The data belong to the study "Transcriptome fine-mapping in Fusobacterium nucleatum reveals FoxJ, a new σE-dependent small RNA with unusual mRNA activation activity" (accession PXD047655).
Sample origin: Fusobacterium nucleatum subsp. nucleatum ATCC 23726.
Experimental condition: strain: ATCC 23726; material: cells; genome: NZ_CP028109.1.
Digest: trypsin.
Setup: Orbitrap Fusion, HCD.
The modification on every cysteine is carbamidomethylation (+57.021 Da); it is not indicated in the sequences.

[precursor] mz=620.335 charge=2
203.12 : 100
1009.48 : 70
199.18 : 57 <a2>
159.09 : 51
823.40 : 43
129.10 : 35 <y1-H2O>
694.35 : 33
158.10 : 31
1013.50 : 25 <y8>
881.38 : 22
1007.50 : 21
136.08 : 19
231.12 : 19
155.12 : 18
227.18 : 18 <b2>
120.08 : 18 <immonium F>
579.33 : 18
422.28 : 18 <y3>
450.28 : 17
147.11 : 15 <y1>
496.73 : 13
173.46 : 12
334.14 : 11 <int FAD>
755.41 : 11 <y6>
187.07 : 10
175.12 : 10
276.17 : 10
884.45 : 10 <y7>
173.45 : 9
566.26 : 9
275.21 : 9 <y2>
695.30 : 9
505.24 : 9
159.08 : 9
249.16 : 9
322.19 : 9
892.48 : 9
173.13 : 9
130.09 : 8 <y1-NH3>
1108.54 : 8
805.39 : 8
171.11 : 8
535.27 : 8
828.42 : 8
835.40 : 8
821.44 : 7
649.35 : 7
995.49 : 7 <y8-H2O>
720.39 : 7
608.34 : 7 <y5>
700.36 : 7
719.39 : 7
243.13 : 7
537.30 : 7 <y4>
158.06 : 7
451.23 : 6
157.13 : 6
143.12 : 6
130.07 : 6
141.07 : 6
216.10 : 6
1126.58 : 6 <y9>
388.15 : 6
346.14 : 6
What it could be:
* IIEEFADFKK	99%
PTMs: none | Chemical formula: C59H90N12O17 | Theoretical neutral mass: 1238.6547 Da | Matched intensity: 26% | Bonds covered: 9 of 9 | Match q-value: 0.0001 | From protein: Oligoendopeptidase, M3 family (HMPREF0397_0887, D5RCF2) | Protein positions: 39-48 | Organism: Fusobacterium nucleatum | Order not fixed by the main ion series: none
Another precursor seems to contribute: MVWEDEFRK/2 at m/z 620.30, with b2 = 231.12 | y3 = 450.28 | y4 = 579.33 | y5 = 694.35 | y6 = 823.40 | y7 = 1009.48 | y8 = 1108.54